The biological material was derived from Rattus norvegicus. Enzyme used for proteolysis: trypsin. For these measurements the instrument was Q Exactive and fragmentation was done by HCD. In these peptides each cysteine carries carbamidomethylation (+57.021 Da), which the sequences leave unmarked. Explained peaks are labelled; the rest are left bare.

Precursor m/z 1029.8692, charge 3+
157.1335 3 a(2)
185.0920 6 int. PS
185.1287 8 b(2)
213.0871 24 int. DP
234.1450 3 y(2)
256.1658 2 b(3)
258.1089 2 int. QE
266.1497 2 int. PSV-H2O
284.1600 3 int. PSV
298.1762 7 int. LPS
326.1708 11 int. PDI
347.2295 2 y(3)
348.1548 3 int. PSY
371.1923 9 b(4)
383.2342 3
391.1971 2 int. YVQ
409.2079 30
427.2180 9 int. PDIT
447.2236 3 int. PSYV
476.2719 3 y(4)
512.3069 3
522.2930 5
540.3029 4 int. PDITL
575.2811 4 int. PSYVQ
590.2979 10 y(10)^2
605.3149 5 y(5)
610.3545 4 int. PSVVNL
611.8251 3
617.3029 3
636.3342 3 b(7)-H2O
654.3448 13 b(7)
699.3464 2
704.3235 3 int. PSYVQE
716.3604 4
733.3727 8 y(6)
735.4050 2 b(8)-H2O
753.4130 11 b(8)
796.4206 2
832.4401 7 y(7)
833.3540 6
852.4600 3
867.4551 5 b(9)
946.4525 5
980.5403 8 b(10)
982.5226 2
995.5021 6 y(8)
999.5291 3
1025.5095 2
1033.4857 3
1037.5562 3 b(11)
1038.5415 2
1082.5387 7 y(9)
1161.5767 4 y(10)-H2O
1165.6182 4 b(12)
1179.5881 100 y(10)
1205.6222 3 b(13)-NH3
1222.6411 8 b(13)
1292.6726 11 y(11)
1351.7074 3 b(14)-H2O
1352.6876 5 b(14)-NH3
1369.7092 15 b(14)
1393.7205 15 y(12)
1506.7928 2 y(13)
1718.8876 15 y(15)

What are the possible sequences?
LAADPSVVNLGQGFPDITLPSYVQEELSK, 0.99